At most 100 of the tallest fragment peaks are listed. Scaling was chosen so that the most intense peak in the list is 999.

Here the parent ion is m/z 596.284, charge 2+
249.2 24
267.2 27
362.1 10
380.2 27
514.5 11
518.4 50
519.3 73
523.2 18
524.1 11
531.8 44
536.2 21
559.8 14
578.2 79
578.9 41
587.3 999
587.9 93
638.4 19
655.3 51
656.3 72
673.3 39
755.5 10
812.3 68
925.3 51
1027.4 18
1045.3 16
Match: EHLGVHPC(+57.02)DK
Posterior probability: 0.99
Modified residues: carbamidomethylation on C8 | Monoisotopic mass: 1190.5502 Da | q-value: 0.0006 | Species: Oryza sativa | Precursor neutral mass: 1190.553 Da
Peak annotations: 249.2 b2-H2O | 267.2 b2 | 362.1 b3-H2O | 380.2 b3 | 518.4 b5-H2O | 519.3 y4 | 531.8 y9++ | 536.2 b5 | 587.3 parent-H2O++ | 655.3 b6-H2O | 656.3 y5 | 673.3 b6 | 812.3 y7 | 925.3 y8 | 1027.4 b9-H2O

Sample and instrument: Species sampled: Oryza sativa. Shotgun proteogenomics of undifferentiated cultured rice cells to build a proteome database that maps peptides to the rice genome and finds novel gene features. Tryptic digests were analysed unfractionated or after strong cation exchange or isoelectric focusing fractionation. Sample conditions: material: undifferentiated cultured cells; extract: tryptic digest; fraction: IEF fraction 4. Proteolytic enzyme: trypsin. Recorded on LTQ Orbitrap. Fragments were measured at unit resolution, so match them within 0.5 m/z.